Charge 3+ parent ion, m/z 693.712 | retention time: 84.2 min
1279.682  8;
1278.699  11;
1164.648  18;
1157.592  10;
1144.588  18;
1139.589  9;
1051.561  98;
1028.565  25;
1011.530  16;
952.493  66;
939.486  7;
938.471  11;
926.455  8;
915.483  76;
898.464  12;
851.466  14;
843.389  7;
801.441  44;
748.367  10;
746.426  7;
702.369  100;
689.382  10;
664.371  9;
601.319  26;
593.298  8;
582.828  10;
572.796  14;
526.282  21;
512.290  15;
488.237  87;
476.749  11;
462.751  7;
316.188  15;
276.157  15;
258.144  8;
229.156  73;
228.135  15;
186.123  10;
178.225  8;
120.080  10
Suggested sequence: GIDIHGVPYVINVTLPDEK [firm, 99%]
Chemical formula: C95H151N23O29 | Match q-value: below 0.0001 | Source protein: ATP-dependent RNA helicase DDX1 (Ddx1, Q91VR5) | Species: Mus musculus | Neutral mass: 2078.114 Da | Order not fixed by the main ion series: G1-Y9, P16-D17, E18-K19
Explained peaks:
1279.682  8 (?);
1278.699  11 (b12);
1164.648  18 (b11);
1157.592  10 (?);
1144.588  18 (?);
1139.589  9 (?);
1051.561  98 (b10);
1028.565  25 (y9);
1011.530  16 (?);
952.493  66 (b9);
939.486  7 (?);
938.471  11 (?);
926.455  8 (?);
915.483  76 (y8);
898.464  12 (y8-NH3);
851.466  14 (?);
843.389  7 (?);
801.441  44 (y7);
748.367  10 (?);
746.426  7 (?);
702.369  100 (y6);
689.382  10 (b13^2);
664.371  9 (?);
601.319  26 (y5);
593.298  8 (?);
582.828  10 (b11^2);
572.796  14 (?);
526.282  21 (b10^2);
512.290  15 (?);
488.237  87 (y4);
476.749  11 (b9^2);
462.751  7 (?);
316.188  15 (?);
276.157  15 (y2);
258.144  8 (a3);
229.156  73 (?);
228.135  15 (int(IN));
186.123  10 (?);
178.225  8 (?);
120.080  10 (?)

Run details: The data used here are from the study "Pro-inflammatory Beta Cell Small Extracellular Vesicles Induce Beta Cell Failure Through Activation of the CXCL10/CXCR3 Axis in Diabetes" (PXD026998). The sample material stems from Mus musculus. The sample: strain: MIN6; material: small extracellular vesicles from beta cells; treatment: pro-inflammatory cytokines. Cleavage enzyme: trypsin. Tandem mass spectra were obtained on Orbitrap Fusion Lumos by means of HCD fragmentation.